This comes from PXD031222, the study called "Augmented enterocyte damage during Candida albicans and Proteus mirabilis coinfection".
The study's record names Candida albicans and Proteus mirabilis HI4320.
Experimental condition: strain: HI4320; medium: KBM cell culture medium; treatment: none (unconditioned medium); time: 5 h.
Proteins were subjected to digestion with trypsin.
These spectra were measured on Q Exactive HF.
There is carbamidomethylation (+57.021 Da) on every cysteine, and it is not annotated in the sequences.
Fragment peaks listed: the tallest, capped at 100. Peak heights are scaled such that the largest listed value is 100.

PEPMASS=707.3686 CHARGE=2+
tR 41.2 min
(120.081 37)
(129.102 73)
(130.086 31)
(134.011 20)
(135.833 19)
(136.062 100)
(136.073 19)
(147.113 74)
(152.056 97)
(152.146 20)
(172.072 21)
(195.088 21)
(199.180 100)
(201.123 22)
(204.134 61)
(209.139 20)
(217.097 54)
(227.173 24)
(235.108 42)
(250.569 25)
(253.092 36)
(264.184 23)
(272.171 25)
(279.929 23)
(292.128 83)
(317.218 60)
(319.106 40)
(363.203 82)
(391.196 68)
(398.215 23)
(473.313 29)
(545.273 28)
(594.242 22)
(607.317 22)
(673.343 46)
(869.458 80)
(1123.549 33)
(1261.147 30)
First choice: IIGGGM[Oxidation]PVGAFGGHK
Chance of being right: 0.90
PTMs: oxidation on M6
Monoisotopic mass: 1412.7235 Da
Error: -0.6 ppm
Share of listed intensity explained: 35%
Backbone bonds with an ion: 6 of 14
Protein's organism: Proteus mirabilis
Peak annotations: 120.08 imm F, 129.10 y1-H2O, 130.09 y1-NH3, 147.11 y1, 172.07 GGG internal, 199.18 a2, 227.17 b2, 319.11 GGGM[Oxidation] internal, 398.22 y4, 545.27 b6, 673.34 y7, 869.46 b10